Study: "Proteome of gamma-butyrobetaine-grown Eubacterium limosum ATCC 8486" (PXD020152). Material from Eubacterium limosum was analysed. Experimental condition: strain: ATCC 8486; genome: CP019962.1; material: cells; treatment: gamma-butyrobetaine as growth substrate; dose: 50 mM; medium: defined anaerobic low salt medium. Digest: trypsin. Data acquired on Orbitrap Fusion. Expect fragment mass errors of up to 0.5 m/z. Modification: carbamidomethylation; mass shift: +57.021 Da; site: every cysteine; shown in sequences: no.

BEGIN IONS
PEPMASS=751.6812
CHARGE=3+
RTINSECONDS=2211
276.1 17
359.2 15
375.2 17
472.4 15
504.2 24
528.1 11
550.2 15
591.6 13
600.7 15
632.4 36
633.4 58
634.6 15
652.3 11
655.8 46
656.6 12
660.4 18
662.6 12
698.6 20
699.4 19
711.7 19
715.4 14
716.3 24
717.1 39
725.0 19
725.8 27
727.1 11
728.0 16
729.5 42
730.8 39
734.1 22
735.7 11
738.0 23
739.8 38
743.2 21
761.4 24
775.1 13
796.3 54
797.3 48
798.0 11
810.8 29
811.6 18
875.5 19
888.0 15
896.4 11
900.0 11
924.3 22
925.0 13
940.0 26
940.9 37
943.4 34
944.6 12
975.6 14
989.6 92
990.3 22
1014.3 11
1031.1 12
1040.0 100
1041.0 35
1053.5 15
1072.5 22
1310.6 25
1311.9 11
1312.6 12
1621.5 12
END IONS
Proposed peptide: LLCCLTYEQEFYEEVTR
ID confidence: 99%
Modifications: only the fixed ones; Elemental formula: C99H149N23O33S2; Theoretical neutral mass: 2252.0130 Da; Mass error: +3.9 ppm; Share of listed intensity explained: 53%; Bond coverage: 13 of 16; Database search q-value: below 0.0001; Residues whose order the peaks leave open: C3-L5
Assignments: b16++ (1040.0); b15++ (989.6); y5+ (633.4); y6+ (796.3); b10++ (655.8); b11++ (729.5); y7+ (943.4); b12++ (810.8); b14++ (940.0); b10+ (1310.6); y4+ (504.2); b6+ (761.4); y11-H2O++ (738.0); y8+ (1072.5); b7+ (924.3); b13++ (875.5); b5+ (660.4); y3+ (375.2); y2+ (276.1); y9++ (600.7); b8+ (1053.5); y7++ (472.4); a3+ (359.2); y14-H2O++ (925.0); y7+ isotope (944.6); b16-H2O++ (1031.1); y15++ (1014.3); a7+ (896.4)